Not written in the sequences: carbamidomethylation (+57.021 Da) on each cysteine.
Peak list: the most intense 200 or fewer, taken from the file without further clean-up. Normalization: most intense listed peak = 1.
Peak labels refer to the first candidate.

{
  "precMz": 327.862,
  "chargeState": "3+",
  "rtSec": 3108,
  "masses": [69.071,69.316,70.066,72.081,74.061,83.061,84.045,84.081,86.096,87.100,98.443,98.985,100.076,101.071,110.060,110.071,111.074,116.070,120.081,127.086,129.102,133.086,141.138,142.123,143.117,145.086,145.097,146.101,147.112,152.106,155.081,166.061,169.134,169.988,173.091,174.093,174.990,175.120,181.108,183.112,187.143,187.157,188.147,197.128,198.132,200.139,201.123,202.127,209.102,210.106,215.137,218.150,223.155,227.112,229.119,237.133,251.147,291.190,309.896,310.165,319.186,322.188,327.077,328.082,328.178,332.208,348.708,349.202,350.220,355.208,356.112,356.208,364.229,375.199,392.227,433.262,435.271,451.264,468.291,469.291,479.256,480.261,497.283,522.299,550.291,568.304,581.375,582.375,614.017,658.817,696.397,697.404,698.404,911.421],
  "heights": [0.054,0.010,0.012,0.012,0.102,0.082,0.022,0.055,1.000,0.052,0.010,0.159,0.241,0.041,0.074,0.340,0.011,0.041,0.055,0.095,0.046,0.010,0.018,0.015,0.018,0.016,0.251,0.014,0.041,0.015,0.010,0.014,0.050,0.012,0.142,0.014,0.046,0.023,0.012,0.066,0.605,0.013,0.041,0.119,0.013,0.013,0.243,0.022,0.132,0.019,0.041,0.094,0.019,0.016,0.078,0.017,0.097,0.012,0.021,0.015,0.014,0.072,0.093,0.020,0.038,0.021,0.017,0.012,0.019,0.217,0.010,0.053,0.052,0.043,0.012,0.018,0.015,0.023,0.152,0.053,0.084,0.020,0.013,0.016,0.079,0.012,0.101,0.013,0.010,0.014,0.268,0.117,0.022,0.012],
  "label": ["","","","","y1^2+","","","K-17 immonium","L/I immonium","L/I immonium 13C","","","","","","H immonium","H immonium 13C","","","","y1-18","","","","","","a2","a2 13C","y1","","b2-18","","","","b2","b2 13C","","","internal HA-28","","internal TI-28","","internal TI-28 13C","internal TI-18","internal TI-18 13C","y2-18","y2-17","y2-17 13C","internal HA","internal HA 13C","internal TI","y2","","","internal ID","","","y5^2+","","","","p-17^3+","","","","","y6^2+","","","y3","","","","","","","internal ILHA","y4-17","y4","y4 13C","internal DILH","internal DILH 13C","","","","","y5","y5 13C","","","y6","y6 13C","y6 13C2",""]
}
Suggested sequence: ATIDILHAK
Estimated confidence: confident
Next best: -
Monoisotopic mass: 980.5655 Da
Cleavages seen: 7 of 8
Source protein: Protein ERP1 (ERP1, Q05359)
Protein positions: 143-151
Organism: Saccharomyces cerevisiae
Neutral mass: 980.564 Da
Order taken from the database: A1-T2

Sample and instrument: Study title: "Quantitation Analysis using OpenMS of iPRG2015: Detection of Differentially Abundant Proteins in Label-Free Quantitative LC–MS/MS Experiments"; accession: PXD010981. Source species: Saccharomyces cerevisiae. Sample conditions: strain: S288c (ATCC 204508); material: tryptic digest of whole cells with spiked-in protein digests; spike-in mixture: sample 1. Protease for the digest: trypsin. Spectra from Q Exactive, fragmentation method HCD.